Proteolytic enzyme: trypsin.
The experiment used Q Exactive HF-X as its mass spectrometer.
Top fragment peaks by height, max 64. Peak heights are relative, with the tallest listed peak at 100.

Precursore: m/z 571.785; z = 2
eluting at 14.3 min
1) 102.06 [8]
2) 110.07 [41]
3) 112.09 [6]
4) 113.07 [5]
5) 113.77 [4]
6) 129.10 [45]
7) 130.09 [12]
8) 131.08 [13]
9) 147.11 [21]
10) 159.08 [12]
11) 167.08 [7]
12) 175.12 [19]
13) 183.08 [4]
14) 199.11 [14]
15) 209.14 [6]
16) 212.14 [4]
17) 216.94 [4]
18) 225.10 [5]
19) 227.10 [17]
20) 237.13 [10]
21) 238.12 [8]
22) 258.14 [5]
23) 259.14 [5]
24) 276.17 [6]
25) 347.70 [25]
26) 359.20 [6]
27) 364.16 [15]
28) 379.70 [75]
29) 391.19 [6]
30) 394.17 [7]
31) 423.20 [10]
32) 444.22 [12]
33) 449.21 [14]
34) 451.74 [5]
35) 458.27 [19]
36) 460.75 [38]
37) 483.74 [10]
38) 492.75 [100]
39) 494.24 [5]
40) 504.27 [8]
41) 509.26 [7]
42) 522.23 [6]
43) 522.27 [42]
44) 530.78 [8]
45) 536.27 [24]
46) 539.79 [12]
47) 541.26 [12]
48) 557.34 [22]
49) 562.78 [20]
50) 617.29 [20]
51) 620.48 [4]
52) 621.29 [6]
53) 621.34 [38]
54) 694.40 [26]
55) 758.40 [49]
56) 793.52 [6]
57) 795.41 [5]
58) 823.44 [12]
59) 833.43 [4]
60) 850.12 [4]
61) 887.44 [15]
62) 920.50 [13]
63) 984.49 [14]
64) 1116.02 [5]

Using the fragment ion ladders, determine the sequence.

With m/z 571.785 and charge 2+, the precursor has a neutral mass of 1141.555 Da.

The y series is read from the C-terminus and starts from water plus a proton (19.018):
y1 175.12: +156.10 = R
y2 276.17: +101.05 = T
y3 423.20: +147.03 = M(+15.99)
y4 522.27: +99.07 = V
y5 621.34: +99.07 = V
y6 758.40: +137.06 = H
y7 887.44: +129.04 = E
y8 984.49: +97.05 = P
From the last y ion up to MH+: 158.07 = tentatively A + S, or G + T, order unknown

b-ion series, N-terminus onward, starting at 1.007 (a proton):
b2 159.08: +158.07 = tentatively A + S, or G + T, order unknown
b(n) 522.23: +363.15 = a gap, left open

Combined: [158.07]PEHVVM[Oxidation]TR. These steps give only the mass of each gap.

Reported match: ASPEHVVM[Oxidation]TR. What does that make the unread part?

The gap of 158.07 is AS, calculated 158.069.
The whole peptide comes to 1141.555 Da, against 1141.555 measured.

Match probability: 0.99
Peak identities: {"102.06": "immonium E", "110.07": "immonium H", "112.09": "immonium R-17", "131.08": "a2", "159.08": "b2", "175.12": "y1", "199.11": "internal PE-28", "209.14": "internal HV-28", "227.10": "internal PE", "237.13": "internal HV", "238.12": "b3-18", "259.14": "y2-17", "276.17": "y2", "347.70": "y6-64^2", "359.20": "y3-64", "364.16": "internal PEH", "379.70": "y6^2", "423.20": "y3", "444.22": "y7^2", "458.27": "y4-64", "460.75": "y8-64^2", "483.74": "y8-18^2", "492.75": "y8^2", "494.24": "a5", "504.27": "y9-64^2", "522.23": "b5", "522.27": "y4", "536.27": "y9^2", "539.79": "p-64^2", "557.34": "y5-64", "562.78": "p-18^2", "621.34": "y5", "694.40": "y6-64", "758.40": "y6", "823.44": "y7-64", "887.44": "y7", "920.50": "y8-64", "984.49": "y8"}